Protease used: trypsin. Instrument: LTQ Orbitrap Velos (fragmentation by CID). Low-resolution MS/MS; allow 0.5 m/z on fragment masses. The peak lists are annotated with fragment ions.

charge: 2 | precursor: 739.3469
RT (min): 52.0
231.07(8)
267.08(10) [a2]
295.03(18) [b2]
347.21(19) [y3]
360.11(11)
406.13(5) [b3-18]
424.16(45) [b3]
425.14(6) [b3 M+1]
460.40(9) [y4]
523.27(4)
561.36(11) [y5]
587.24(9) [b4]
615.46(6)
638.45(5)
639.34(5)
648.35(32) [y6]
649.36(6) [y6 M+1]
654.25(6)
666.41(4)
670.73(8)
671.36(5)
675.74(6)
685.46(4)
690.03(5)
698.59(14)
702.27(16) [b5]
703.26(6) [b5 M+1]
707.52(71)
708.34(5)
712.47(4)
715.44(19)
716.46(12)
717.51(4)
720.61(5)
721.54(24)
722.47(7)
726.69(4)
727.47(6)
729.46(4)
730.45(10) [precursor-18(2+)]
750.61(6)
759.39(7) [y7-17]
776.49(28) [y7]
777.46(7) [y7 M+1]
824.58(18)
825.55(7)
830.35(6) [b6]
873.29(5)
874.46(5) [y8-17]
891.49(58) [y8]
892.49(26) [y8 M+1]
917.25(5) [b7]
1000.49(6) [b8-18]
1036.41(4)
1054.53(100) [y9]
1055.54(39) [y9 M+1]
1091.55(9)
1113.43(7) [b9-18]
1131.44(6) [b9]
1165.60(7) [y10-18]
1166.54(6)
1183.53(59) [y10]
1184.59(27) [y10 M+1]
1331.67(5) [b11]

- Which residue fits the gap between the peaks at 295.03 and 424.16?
  The two peaks differ by 129.13; this matches glutamate (E), residue mass 129.04.

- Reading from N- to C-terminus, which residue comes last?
  Residue: lysine (K).

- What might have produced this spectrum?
  M[+15.9949]FEYDQSTLSLK (prob. 99%)

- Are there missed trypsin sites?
  There are none.